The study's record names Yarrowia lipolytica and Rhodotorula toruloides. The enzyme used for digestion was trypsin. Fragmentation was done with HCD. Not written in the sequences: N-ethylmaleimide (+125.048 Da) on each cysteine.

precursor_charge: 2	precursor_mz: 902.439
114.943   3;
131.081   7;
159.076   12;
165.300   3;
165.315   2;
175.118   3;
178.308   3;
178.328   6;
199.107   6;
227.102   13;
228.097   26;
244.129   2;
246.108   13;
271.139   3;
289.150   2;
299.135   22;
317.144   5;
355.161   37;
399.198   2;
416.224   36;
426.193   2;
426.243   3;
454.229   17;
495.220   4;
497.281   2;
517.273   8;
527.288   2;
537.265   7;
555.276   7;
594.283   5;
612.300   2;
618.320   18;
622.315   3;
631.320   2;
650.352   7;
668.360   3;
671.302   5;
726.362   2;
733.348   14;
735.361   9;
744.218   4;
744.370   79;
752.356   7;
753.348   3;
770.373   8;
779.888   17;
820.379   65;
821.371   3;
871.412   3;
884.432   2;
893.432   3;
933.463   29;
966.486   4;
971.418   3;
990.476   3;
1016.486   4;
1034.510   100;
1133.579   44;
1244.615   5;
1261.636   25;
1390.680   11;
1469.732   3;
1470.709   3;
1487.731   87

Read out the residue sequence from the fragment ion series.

The precursor's neutral mass is 1802.863 Da, given m/z 902.439 and charge 2+.

y ions in order from the C-terminus, measured from water plus a proton (19.018):
y1 175.118: +156.100 = R
y ion 416.224: +241.106 = unidentified residues
y ion 517.273: +101.049 = T
y ion 618.320: +101.047 = T
y ion 733.348: +115.028 = D
y ion 820.379: +87.031 = S
y ion 933.463: +113.084 = L/I
y ion 1034.510: +101.047 = T
y ion 1133.579: +99.069 = V
y ion 1261.636: +128.057 = Q
y ion 1390.680: +129.044 = E
y ion 1487.731: +97.051 = P
From the last y ion to the whole peptide (MH+): 316.14 = unidentified residues

b series read N-terminus first; origin at a proton (1.007):
b2 159.076: +158.069 = tentatively A + S, or G + T, order unknown
b3 246.108: +87.032 = S
b4 317.144: +71.036 = A
b ion 671.302: +354.158 = unidentified residues
b ion 770.373: +99.071 = V
b ion 871.412: +101.039 = T

Partial sequence: {158.069}SAPEQVTLSDTT{241.106}R. Each L may be isoleucine.

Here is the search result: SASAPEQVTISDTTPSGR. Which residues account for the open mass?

SA accounts for the 158.069 gap (calc. 158.069).
PSG accounts for the 241.106 gap (calc. 241.106).
Calculated mass 1802.865 Da; observed 1802.863 Da.

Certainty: 0.99
Peak identities: 131.081 is a2; 159.076 is b2; 175.118 is y1; 199.107 is internal TP; 227.102 is internal PE; 228.097 is b3-H2O; 246.108 is b3; 289.150 is a4; 299.135 is b4-H2O; 317.144 is b4; 355.161 is internal PEQ; 399.198 is y4-NH3; 416.224 is y4; 454.229 is internal PEQV; 517.273 is y5; 555.276 is internal PEQVT; 618.320 is y6; 622.315 is y12-H2O^2; 631.320 is y12^2; 668.360 is internal PEQVTI; 671.302 is b7; 733.348 is y7; 735.361 is y14-H2O^2; 744.370 is y14^2; 752.356 is b8-H2O; 753.348 is b8-NH3; 770.373 is b8; 779.888 is y15^2; 820.379 is y8; 871.412 is b9; 893.432 is p-H2O^2; 933.463 is y9; 966.486 is b10-H2O; 1034.510 is y10; 1133.579 is y11; 1244.615 is y12-NH3; 1261.636 is y12; 1390.680 is y13; 1469.732 is y14-H2O; 1470.709 is y14-NH3; 1487.731 is y14